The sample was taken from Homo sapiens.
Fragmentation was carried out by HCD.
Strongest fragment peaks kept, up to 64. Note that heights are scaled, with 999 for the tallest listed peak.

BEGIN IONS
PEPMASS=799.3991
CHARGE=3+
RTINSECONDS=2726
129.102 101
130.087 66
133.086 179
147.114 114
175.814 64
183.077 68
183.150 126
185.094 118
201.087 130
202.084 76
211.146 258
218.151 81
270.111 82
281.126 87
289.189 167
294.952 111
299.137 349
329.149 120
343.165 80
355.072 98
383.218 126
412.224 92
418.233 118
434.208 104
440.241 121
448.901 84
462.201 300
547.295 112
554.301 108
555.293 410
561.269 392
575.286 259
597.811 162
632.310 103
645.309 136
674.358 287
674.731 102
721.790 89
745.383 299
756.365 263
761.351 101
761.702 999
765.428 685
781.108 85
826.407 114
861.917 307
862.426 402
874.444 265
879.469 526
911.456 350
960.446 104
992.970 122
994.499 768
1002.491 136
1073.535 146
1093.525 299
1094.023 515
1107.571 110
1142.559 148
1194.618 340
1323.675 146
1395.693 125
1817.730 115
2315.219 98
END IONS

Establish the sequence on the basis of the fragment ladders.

The precursor appears at m/z 799.3991 with charge 3+; its neutral mass is 2395.175 Da.

Beginning at water plus a proton (19.018), read the y ions from the C-terminus:
y1 147.114: +128.096 = K
y2 218.151: +71.037 = A
y3 289.189: +71.038 = A
y4 418.233: +129.044 = E
y5 555.293: +137.060 = H
y7 765.428: +210.135 = a gap that fits L/I + P (order open)
y8 879.469: +114.041 = N
y9 994.499: +115.030 = D
y10 1107.571: +113.072 = L/I
y11 1194.618: +87.047 = S
y12 1323.675: +129.057 = E
Delta mass, final y ion to intact peptide (MH+): 1072.51 = residues left unassigned

Starting from a proton (1.007), the b series reads from the N-terminus:
b2 211.146: +210.139 = a gap that fits L/I + P (order open)
b4 412.224: +201.078 = a gap that fits N + S (order open)
b5 575.286: +163.062 = Y
b6 674.358: +99.072 = V
b7 745.383: +71.025 = A
b8 874.444: +129.061 = E
b9 1002.491: +128.047 = Q
b10 1073.535: +71.044 = A

Sequence with mass gaps: {210.139}{201.078}YVAEQAESLDN{210.135}HEAAK. Each L may be isoleucine.

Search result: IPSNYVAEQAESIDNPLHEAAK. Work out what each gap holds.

- IP: calculated 210.137, observed 210.139
- SN: calculated 201.075, observed 201.078
- PL: calculated 210.137, observed 210.135
Total: 2395.166 Da calculated, 2395.175 Da from the precursor.

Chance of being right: 98%
Assigned peaks:
mz,ion
129.102,y1-H2O+
130.087,y1-NH3+
147.114,y1+
183.077,internal AE-H2O
183.150,a2+
185.094,internal PS
201.087,internal AE
202.084,internal SN
211.146,b2+
218.151,y2+
281.126,internal PSN-H2O
289.189,y3+
299.137,internal PSN
329.149,internal AEQ
343.165,internal IDN
383.218,y7++
412.224,b4+
418.233,y4+
440.241,y8++
462.201,internal PSNY
554.301,y10++
555.293,y5+
561.269,internal PSNYV
575.286,b5+
597.811,y11++
632.310,internal PSNYVA
674.358,b6+
745.383,b7+
761.702,y21+++
765.428,y7+
826.407,y15++
861.917,y16++
862.426,y16++ M+1
874.444,b8+
879.469,y8+
911.456,y17++
994.499,y9+
1002.491,b9+
1073.535,b10+
1093.525,y20++
1094.023,y20++ M+1
1107.571,y10+
1194.618,y11+
1323.675,y12+